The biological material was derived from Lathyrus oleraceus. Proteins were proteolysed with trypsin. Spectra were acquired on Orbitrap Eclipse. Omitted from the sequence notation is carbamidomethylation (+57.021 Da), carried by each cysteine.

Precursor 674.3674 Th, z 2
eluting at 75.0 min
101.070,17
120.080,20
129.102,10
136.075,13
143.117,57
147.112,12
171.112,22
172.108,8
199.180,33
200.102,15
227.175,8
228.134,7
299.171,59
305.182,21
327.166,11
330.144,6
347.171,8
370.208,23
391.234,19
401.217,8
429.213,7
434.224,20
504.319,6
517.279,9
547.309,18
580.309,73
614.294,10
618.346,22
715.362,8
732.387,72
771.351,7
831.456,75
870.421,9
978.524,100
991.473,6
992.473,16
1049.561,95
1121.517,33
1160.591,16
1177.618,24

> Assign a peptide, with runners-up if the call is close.
- AVQAFVNALESAK - almost certain

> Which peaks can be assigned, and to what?
147.112	y1 +K
305.182	y3 +SA
434.224	y4 +E
547.309	y5 +L
618.346	y6 +A
732.387	y7 +N
831.456	y8 +V
978.524	y9 +F
1049.561	y10 +A
1177.618	y11 +Q
171.112	b2 +AV
299.171	b3 +Q
370.208	b4 +A
517.279	b5 +F
129.102	y1-H2O
715.362	y7-NH3
1160.591	y11-NH3
580.309	y11-H2O^2
143.117	a2
172.108	QA-CO internal
200.102	QA internal
228.134	VQ internal
347.171	QAF internal
101.070	imm Q
120.080	imm F

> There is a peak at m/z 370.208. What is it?
What appears at m/z 370.208 is b4, namely the first 4 residues (AVQA), charge 1+.